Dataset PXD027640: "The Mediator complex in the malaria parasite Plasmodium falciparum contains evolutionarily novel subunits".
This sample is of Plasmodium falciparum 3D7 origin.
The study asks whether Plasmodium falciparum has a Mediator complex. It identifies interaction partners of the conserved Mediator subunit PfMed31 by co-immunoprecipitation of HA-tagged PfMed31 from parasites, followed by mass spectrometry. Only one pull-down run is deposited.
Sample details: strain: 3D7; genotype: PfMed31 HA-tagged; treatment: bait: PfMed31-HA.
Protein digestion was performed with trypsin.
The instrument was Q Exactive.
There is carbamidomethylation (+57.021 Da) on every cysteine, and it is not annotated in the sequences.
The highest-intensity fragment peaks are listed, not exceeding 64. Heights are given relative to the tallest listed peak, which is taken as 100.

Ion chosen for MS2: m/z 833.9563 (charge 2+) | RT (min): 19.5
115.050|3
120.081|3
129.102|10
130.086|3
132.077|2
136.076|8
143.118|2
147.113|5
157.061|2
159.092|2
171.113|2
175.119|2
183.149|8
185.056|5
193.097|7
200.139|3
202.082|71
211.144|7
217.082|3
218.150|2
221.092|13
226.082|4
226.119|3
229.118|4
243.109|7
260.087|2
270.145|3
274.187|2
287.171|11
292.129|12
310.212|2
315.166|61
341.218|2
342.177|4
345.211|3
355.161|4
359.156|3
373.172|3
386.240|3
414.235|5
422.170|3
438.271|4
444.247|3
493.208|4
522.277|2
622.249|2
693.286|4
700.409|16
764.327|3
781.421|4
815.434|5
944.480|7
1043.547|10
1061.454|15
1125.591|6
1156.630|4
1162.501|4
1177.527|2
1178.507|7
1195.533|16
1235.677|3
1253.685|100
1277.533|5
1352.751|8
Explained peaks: y1 = 147.11, y3 = 345.21, y6 = 700.41, y7 = 815.43, y8 = 944.48, y9 = 1043.55, y9(2+) = 522.28, y10 = 1156.63, y11 = 1253.69, y12 = 1352.75, b2 = 202.08, b3 = 315.17, b4 = 414.24, y1-18 = 129.10, y1-17 = 130.09, y11-18 = 1235.68, b2-17 = 185.06, a3 = 287.17, a4 = 386.24, PI-28 internal = 183.15, PI internal = 211.14, QP internal = 226.12, VE internal = 229.12, IVP internal = 310.21
Leading candidate: SNIVPIVEDARQPTK - 99%
PTMs: none
Chemical formula: C72H123N21O24
Precursor error: -4.2 ppm
Share of listed intensity explained: 66%
Backbone bonds with an ion: 10 of 14
Protein's organism: Plasmodium falciparum
Measured neutral mass: 1665.898 Da